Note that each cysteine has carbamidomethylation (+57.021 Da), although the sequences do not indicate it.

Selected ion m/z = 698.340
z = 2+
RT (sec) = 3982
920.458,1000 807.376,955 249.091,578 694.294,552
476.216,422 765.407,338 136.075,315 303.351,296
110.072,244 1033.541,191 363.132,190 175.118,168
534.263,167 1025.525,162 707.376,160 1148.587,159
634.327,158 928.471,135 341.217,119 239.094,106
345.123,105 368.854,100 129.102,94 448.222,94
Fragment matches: 175.12 -> y1; 249.09 -> b2; 341.22 -> int. NII; 345.12 -> b3-H2O; 363.13 -> b3; 448.22 -> a4; 476.22 -> b4; 534.26 -> y6; 694.29 -> y7; 807.38 -> y8; 920.46 -> y9; 1033.54 -> y10
Peptide call: M(ox)TNIILCGGSGTR
P(correct): 99%
Mods: oxidation on M1; Molecular formula: C55H98N18O20S2; Explained intensity: 67%; Cleavages seen: 7 of 12; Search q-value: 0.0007

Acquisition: Conditions of this sample: organism: microbial mat metagenome (Epsilon- and Gammaproteobacteria); material: filamentous microbial biofilm; setting: shallow-water marine gas vent, about 3 m depth; extract: total protein, Laemmli buffer and urea, in-gel trypsin digest; method: label-free nanoLC-MS/MS, C18, Q Exactive HF, data-dependent acquisition. The protein sample was treated with trypsin for digestion.